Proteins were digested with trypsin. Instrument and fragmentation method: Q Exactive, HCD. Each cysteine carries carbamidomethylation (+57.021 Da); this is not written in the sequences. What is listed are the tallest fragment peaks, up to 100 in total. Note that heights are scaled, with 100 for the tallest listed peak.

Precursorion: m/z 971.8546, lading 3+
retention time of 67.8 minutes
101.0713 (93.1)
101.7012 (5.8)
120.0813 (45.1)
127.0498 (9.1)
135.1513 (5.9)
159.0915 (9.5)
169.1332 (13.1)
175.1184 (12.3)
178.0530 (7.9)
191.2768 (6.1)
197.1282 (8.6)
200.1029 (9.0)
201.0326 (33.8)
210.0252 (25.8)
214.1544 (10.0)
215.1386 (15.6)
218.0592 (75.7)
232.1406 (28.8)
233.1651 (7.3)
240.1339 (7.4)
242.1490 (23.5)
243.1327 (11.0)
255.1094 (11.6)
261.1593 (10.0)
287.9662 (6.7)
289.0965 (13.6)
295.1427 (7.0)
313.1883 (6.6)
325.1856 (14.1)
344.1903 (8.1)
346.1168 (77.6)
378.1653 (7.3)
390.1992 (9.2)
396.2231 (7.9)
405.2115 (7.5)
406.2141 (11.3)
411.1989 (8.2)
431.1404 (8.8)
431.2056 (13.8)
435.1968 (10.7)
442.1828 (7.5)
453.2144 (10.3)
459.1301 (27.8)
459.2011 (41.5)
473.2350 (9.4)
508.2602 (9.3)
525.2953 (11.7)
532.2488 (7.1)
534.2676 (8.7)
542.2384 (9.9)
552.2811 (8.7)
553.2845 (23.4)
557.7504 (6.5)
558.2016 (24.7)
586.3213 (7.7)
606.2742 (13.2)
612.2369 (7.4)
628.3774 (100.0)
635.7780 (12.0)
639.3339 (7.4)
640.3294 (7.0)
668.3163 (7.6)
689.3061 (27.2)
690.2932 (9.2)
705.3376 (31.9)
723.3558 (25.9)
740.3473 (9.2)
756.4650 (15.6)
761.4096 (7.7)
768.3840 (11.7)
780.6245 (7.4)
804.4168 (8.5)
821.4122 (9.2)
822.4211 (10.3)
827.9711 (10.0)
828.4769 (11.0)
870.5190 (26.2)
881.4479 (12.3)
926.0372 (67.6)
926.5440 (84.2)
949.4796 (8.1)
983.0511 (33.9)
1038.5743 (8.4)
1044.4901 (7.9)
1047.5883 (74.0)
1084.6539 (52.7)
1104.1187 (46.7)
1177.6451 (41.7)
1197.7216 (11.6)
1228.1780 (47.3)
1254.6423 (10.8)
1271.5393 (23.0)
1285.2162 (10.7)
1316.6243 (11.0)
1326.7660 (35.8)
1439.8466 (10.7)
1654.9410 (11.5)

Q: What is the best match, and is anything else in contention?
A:
  GCQLTFIENPVSQIEILTNKPLSVGR: 0.99

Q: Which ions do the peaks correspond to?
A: immonium Q 101.0713; immonium F 120.0813; internal PV-CO 169.1332; y1 175.1184; internal PV 197.1282; internal QL-CO 214.1544; internal LT 215.1386; b2 218.0592; y2 232.1406; internal FI-CO 233.1651; internal QL 242.1490; internal IE 243.1327; internal FI 261.1593; internal CQ 289.0965; internal TNK 344.1903; b3 346.1168; internal FIE 390.1992; a4 431.2056; b4-NH3 442.1828; b4 459.2011; b5-H2O 542.2384; y6 628.3774; b6-H2O 689.3061; b6-NH3 690.2932; y7 756.4650; y15^2 827.9711; y15^2+i 828.4769; y8 870.5190; y17^2 926.0372; y17^2+i 926.5440; y18^2 983.0511; y19-H2O^2 1038.5743; y19^2 1047.5883; y10 1084.6539; y20^2 1104.1187; y21^2 1177.6451; y11 1197.7216; y22^2 1228.1780; y12 1326.7660; y13 1439.8466; y15 1654.9410